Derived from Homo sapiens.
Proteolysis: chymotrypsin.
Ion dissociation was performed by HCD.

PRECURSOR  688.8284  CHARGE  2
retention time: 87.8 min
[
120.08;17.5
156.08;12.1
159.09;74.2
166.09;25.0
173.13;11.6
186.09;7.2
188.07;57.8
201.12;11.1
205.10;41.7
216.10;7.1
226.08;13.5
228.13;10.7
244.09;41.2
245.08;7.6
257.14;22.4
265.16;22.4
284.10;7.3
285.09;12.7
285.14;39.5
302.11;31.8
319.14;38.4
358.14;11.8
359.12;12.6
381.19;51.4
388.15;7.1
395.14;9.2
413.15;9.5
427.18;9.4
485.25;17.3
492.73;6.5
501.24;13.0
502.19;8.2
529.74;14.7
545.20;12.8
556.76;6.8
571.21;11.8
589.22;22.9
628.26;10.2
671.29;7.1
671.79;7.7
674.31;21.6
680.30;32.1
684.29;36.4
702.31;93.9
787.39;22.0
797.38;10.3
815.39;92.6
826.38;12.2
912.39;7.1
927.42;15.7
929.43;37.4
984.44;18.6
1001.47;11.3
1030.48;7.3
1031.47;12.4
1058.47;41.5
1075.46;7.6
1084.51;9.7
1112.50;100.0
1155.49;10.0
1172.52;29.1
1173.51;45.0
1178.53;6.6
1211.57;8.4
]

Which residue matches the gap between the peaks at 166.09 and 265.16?
Peak-to-peak difference 99.07; matches valine (V), residue mass 99.07.

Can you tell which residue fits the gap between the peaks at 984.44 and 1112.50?
Subtraction gives 128.06, which matches the residue mass of glutamine (Q) (128.06).

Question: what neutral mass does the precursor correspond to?
1375.642 Da, which is the difference m/z − 1.00728 multiplied by 2.

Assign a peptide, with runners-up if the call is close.
SLFHPEDTGQVF (99%)

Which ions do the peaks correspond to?
1112.50 is b(10); 166.09 is y(1); 265.16 is y(2); 984.44 is b(9); 120.08 is imm. F; 485.25 is b(4); 927.42 is b(8); 826.38 is b(7); 173.13 is a(2); 201.12 is b(2); 1084.51 is a(10); 1211.57 is b(11); 556.76 is b(10)^2; 492.73 is b(9)^2